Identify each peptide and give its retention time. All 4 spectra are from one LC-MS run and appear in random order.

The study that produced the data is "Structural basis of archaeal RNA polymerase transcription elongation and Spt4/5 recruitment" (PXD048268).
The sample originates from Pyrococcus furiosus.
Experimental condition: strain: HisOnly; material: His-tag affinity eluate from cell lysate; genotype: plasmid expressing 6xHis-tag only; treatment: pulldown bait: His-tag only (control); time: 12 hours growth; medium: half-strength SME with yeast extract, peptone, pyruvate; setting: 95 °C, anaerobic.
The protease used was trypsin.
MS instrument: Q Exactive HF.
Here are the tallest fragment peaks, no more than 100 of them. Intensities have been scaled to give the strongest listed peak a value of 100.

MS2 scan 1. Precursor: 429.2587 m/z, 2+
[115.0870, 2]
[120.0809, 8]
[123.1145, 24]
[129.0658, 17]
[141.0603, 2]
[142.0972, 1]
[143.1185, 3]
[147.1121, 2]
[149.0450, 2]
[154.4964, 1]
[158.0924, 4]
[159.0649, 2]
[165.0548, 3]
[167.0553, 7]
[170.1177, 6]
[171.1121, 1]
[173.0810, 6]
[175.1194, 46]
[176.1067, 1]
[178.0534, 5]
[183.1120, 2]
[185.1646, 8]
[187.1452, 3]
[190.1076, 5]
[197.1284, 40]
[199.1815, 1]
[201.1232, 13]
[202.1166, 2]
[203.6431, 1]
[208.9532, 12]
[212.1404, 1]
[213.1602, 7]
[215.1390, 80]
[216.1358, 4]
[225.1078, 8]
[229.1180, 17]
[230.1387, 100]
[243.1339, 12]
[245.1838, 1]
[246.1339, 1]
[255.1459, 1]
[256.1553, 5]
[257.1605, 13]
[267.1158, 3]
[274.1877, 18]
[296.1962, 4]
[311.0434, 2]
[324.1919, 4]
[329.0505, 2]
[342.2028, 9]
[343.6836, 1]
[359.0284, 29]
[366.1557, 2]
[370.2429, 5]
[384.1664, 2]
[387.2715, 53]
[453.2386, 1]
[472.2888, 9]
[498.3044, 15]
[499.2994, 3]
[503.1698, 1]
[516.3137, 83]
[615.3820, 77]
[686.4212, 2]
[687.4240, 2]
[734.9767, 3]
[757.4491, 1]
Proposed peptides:
  EIVELVR (99%)
Fragment matches:
- 158.0924: y1-NH3
- 175.1194: y1
- 185.1646: internal-IV-CO
- 201.1232: internal-VE-CO
- 213.1602: internal-IV
- 215.1390: a2
- 229.1180: internal-VE
- 243.1339: b2
- 257.1605: y2-NH3
- 274.1877: y2
- 324.1919: b3-H2O
- 342.2028: b3
- 370.2429: y3-NH3
- 387.2715: y3
- 453.2386: b4-H2O
- 498.3044: y4-H2O
- 516.3137: y4
- 615.3820: y5
Eluted at 29.5 min

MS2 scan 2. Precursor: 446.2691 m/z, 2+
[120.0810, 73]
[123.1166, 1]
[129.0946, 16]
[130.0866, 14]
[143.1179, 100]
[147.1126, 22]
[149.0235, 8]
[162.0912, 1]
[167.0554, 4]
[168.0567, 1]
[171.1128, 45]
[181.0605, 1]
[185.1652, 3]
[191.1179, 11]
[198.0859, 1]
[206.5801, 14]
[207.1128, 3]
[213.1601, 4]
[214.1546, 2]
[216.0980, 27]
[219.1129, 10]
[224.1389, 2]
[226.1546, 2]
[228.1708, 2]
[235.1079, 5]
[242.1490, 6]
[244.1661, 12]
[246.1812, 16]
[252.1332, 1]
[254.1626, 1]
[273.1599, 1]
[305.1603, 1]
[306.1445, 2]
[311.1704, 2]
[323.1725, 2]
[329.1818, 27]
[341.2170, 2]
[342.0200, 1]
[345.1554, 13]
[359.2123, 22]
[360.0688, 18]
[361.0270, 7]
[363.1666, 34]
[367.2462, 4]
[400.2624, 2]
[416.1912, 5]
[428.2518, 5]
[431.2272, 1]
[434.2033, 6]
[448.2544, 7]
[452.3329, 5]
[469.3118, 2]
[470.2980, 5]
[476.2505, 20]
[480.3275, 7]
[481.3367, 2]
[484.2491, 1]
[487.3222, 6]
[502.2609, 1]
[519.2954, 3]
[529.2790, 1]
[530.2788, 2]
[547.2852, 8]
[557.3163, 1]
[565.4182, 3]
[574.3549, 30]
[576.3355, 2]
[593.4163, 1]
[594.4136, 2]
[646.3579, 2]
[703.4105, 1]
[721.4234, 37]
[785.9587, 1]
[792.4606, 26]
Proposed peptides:
  VAFSQLVK (99%)
Fragment matches:
- 120.0810: immonium F
- 130.0866: y1-NH3
- 143.1179: a2
- 147.1126: y1
- 171.1128: b2
- 185.1652: internal-LV-CO
- 191.1179: internal-AF-CO
- 198.0859: internal-SQ-H2O
- 207.1128: internal-FS-CO
- 213.1601: internal-LV
- 214.1546: internal-QL-CO
- 216.0980: internal-SQ
- 219.1129: internal-AF
- 228.1708: y2-H2O
- 235.1079: internal-FS
- 242.1490: internal-QL
- 244.1661: y4²⁺
- 246.1812: y2
- 306.1445: internal-AFS
- 311.1704: internal-SQL-H2O
- 329.1818: internal-SQL
- 341.2170: internal-QLV
- 345.1554: internal-FSQ-H2O
- 363.1666: internal-FSQ
- 428.2518: internal-SQLV
- 434.2033: internal-AFSQ
- 469.3118: y4-H2O
- 470.2980: y4-NH3
- 476.2505: internal-FSQL
- 487.3222: y4
- 574.3549: y5
- 646.3579: b6
- 703.4105: y6-H2O
- 721.4234: y6
- 792.4606: y7
Eluted at 32.2 min

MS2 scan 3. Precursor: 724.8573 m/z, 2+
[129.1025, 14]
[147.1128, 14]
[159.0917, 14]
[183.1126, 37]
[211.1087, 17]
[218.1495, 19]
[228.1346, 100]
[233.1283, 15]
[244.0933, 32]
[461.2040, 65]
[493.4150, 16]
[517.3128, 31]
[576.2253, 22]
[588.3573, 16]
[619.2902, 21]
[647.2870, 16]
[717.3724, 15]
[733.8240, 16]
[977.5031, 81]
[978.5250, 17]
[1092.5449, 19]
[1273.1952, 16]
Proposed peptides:
  INEDPYEAWIAK (99%)
Fragment matches:
- 129.1025: y1-H2O
- 147.1128: y1
- 159.0917: immonium W
- 211.1087: b2-NH3
- 218.1495: y2
- 228.1346: b2
- 244.0933: internal-NE
- 461.2040: internal-PYEA
- 517.3128: y4
- 588.3573: y5
- 647.2870: internal-PYEAW
- 977.5031: y8
- 1092.5449: y9
Eluted at 37.9 min

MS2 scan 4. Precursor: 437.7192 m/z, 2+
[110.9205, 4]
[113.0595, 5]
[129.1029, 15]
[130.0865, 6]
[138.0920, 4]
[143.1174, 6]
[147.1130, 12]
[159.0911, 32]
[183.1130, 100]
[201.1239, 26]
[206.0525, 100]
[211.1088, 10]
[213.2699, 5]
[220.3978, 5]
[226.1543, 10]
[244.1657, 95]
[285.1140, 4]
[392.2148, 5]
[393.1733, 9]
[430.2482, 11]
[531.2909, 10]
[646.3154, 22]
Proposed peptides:
  EVDTWPK (99%)
Fragment matches:
- 129.1029: y1-H2O
- 130.0865: y1-NH3
- 147.1130: y1
- 159.0911: immonium W
- 201.1239: a2
- 211.1088: b2-H2O
- 226.1543: y2-H2O
- 244.1657: y2
- 430.2482: y3
- 531.2909: y4
- 646.3154: y5
Eluted at 22.5 min